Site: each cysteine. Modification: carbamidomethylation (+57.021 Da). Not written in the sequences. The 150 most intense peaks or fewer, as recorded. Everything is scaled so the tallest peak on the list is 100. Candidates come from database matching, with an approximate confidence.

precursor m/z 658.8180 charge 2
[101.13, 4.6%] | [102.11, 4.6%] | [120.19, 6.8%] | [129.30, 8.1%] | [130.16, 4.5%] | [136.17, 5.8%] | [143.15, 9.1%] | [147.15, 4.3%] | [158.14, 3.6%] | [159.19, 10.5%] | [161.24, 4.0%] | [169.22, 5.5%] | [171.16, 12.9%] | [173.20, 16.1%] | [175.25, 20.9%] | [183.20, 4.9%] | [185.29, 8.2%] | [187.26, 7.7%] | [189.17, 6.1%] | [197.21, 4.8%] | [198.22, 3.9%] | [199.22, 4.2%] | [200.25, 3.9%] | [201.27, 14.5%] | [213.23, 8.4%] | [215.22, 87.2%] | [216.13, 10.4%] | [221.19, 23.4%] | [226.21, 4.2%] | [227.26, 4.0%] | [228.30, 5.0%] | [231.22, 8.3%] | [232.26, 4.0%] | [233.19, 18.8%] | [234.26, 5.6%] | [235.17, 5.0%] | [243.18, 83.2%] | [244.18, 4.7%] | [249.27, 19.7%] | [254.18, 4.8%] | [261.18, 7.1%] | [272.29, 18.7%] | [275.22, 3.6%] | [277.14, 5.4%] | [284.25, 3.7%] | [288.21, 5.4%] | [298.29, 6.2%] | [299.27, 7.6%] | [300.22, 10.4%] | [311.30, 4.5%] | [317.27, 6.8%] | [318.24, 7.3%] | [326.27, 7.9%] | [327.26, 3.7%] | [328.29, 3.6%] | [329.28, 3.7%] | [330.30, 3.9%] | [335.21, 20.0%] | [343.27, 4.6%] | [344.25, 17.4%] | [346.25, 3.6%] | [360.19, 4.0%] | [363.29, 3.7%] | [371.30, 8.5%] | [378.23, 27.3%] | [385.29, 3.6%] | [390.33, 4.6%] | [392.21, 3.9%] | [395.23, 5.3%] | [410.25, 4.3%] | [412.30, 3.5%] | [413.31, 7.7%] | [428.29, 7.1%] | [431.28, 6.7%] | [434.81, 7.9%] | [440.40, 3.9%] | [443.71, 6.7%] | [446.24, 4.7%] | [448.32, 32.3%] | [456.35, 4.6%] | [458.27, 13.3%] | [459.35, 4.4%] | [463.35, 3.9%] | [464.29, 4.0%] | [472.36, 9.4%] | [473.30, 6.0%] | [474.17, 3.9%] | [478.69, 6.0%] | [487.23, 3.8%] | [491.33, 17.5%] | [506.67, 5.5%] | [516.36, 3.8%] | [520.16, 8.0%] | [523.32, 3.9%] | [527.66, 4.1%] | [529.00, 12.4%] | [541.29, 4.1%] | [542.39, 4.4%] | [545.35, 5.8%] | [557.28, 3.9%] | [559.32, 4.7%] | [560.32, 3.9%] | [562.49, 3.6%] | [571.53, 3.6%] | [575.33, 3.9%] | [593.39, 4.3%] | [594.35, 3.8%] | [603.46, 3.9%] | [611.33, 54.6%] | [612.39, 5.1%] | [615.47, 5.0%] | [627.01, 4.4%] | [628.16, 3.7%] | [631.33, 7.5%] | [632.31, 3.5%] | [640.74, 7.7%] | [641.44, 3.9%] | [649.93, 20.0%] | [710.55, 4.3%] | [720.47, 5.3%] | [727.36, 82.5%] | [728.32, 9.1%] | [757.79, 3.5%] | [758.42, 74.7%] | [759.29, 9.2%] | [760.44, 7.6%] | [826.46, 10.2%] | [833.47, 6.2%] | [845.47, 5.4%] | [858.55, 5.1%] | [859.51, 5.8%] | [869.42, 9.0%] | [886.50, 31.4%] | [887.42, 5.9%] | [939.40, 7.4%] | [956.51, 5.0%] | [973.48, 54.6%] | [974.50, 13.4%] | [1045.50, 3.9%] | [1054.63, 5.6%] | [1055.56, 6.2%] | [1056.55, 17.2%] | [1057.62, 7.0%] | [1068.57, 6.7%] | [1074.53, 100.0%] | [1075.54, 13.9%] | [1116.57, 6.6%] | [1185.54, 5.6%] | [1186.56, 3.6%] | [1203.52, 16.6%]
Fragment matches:
Imm-F 120.19
Imm-Y 136.17
y1-NH3 158.14
y1 175.25
a2 215.22
b2 243.18
b3-H2O 326.27
y2 335.21
b3 344.25
b4-H2O 413.31
y3 448.32
b5-H2O 541.29
b5 559.32
y4 611.33
y4 13C 612.39
precursor-H2O++ 649.93
y5 758.42
y5 13C 759.29
b7 869.42
y6 886.50
y6 13C 887.42
y7-NH3 956.51
y7 973.48
y7 13C 974.50
y8-H2O 1056.55
y8 1074.53
y8 13C 1075.54
y9-H2O 1185.54
y9 1203.52
Match: IETSQFYLCR (confidence 0.99)
Molecular formula: C58H89N15O18S; Matched intensity: 46%; Bond coverage: 9 of 9; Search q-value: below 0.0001; From protein: Putative virion structural protein 1 (SPN3US_0045, G5DED8)

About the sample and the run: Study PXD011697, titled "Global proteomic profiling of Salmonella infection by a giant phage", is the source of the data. Species sampled: Salmonella phage SPN3US. The sample: material: cells; medium: M9CA medium with glucose. Proteins were proteolysed with trypsin. The measurements were made on Orbitrap Fusion Lumos. Fragment tolerance: 0.5 m/z.